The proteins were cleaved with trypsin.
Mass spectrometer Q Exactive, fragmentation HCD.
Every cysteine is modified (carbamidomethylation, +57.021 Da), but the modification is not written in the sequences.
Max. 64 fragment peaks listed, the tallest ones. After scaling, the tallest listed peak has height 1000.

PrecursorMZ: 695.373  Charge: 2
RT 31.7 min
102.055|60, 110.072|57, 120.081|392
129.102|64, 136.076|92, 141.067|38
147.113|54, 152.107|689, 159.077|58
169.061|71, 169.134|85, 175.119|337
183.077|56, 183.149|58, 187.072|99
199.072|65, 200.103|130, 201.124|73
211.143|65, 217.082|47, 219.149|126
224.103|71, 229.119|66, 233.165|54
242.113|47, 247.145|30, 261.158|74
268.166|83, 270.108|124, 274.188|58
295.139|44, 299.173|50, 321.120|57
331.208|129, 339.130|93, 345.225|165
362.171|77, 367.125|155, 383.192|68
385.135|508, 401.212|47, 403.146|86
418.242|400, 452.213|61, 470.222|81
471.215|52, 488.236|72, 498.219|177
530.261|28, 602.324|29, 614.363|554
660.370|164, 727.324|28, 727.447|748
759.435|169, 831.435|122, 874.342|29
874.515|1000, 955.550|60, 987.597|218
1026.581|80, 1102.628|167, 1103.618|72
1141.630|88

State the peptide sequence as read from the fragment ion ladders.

The precursor at m/z 695.373, charge 2+, has a neutral mass of 1388.731 Da.

y series, C-terminal residue first, counted from water plus a proton (19.018):
y1 175.119: +156.101 = R
y2 274.188: +99.069 = V
y3 331.208: +57.020 = G
y4 418.242: +87.034 = S
y ion 614.363: +196.121 = a gap that fits P + V (order open)
y ion 727.447: +113.084 = L/I
y ion 874.515: +147.068 = F
y ion 987.597: +113.082 = L/I
y ion 1102.628: +115.031 = D
Last y ion to MH+: 287.11 = a gap that fits T + W (order open)

Series: b; read from: N-terminus; start: a proton (1.007):
b ion 187.072: +186.065 = a gap that fits W, or A + D, or E + G (order open)
b ion 403.146: +216.074 = a gap that fits D + T, or E + S (order open)

Joining the ladders at b 187.072 and y 1102.628: 101.05 = T

These singly charged ions give only part of the sequence: <186.065>TDLFL<196.121>SGVR. Leu and Ile weigh the same, so both are written L.

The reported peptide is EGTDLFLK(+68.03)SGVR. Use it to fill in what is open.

186.065 = EG (calculated 186.064)
196.121 = K(+68.03) (calculated 196.121)
Whole peptide: calculated 1388.730 Da, measured 1388.731.

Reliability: 99%
What each peak is: 102.055 [a1] | 120.081 [imm. F] | 159.077 [a2] | 169.061 [b2-H2O] | 175.119 [y1] | 187.072 [b2] | 199.072 [int(TD-H2O)] | 201.124 [int(DL-CO)] | 217.082 [int(TD)] | 229.119 [int(DL)] | 233.165 [int(LF-CO)] | 261.158 [int(LF)] | 270.108 [b3-H2O] | 274.188 [y2] | 331.208 [y3] | 385.135 [b4-H2O] | 401.212 [y4-NH3] | 403.146 [b4] | 418.242 [y4] | 498.219 [b5-H2O] | 614.363 [y5] | 727.447 [y6] | 874.515 [y7] | 987.597 [y8] | 1102.628 [y9]